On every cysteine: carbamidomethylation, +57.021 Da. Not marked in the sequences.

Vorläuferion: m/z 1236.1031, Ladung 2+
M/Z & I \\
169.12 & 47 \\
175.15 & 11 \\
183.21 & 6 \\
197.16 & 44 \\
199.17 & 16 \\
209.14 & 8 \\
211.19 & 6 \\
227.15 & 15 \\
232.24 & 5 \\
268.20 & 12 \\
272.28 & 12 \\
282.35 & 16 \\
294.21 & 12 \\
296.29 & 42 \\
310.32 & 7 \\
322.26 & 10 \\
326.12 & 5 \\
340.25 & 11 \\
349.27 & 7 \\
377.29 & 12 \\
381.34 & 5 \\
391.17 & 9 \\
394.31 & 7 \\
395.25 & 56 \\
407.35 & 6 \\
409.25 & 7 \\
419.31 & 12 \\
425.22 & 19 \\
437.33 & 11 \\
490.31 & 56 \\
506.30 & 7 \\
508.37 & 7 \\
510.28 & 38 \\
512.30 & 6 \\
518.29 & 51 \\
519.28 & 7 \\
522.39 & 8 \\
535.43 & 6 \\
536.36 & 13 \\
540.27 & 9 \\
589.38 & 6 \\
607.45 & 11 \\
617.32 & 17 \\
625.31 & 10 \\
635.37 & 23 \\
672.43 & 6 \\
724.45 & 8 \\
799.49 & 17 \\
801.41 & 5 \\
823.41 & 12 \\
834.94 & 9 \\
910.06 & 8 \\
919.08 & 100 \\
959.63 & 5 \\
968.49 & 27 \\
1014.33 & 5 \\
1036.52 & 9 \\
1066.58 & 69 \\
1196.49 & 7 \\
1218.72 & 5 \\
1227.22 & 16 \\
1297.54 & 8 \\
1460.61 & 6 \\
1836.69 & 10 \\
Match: EPIPVVPAAHYTCGGVVVDDYGR
Probability correct: 99%
Elemental formula: C110H167N29O34S; Precursor error: -1.4 ppm; Precursor neutral mass: 2470.192 Da; Residues whose order the peaks leave open: E1-P2, P7-A8, G14-V16
Annotated peaks: 175.15 (y1+), 199.17 (a2+), 209.14 (b2-H2O+), 227.15 (b2+), 232.24 (y2+), 322.26 (b3-H2O+), 340.25 (b3+), 377.29 (y3-H2O+), 395.25 (y3+), 409.25 (a4+), 419.31 (b4-H2O+), 437.33 (b4+), 508.37 (a5+), 510.28 (y4+), 518.29 (b5-H2O+), 536.36 (b5+), 607.45 (a6+), 617.32 (b6-H2O+), 625.31 (y5+), 635.37 (b6+), 724.45 (y6+), 799.49 (y14++), 823.41 (y7+), 834.94 (y15++), 910.06 (y17-H2O++), 919.08 (y17++), 959.63 (y18-H2O++), 968.49 (y18++), 1036.52 (y10+), 1066.58 (y20++), 1196.49 (y11+), 1227.22 (prec-H2O++), 1297.54 (y12+), 1460.61 (y13+), 1836.69 (y17+)

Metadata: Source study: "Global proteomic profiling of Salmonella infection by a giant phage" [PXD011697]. Recorded for this sample: organism: Salmonella enterica serovar Typhimurium; material: cells; medium: M9CA medium with glucose. Protease: trypsin. Spectra from Orbitrap Fusion Lumos. Fragment tolerance: 0.5 m/z.